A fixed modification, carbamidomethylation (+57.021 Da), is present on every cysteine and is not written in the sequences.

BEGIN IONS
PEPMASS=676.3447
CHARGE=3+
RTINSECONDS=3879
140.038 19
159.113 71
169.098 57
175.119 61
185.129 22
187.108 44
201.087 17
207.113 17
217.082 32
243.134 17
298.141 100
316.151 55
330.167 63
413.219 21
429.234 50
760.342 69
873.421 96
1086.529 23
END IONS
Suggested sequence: VSELIAEAGANVIEAM[Oxidation]HTR, 0.90
Precursor mass error: -1.5 ppm
Share of listed intensity explained: 98%
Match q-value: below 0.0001
Precursor neutral mass: 2026.012 Da
Residues the ladder does not order: V1-S2, I5-A10, N11-V12, E14-M16, H17-T18
Ion assignments: a(2) = 159.113, b(2)-H2O = 169.098, y(1) = 175.119, int. IA = 185.129, b(2) = 187.108, int. AE = 201.087, y(3)++ = 207.113, int. SE = 217.082, int. EL = 243.134, b(3)-H2O = 298.141, b(3) = 316.151, int. SEL = 330.167, y(3) = 413.219, b(4) = 429.234, y(6) = 760.342, y(7) = 873.421, y(9) = 1086.529

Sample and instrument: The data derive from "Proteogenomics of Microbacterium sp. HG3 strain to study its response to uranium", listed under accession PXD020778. Organism: Microbacterium sp. The study examines the proteome of Microbacterium sp. HG3 exposed to 10 µM uranyl nitrate compared with unexposed control cultures. Samples were taken 30 min, 4 h and 24 h after exposure, and spectra were searched against a protein database derived from the strain's complete genome. For digestion, trypsin was used. The mass spectrometer was Q Exactive HF.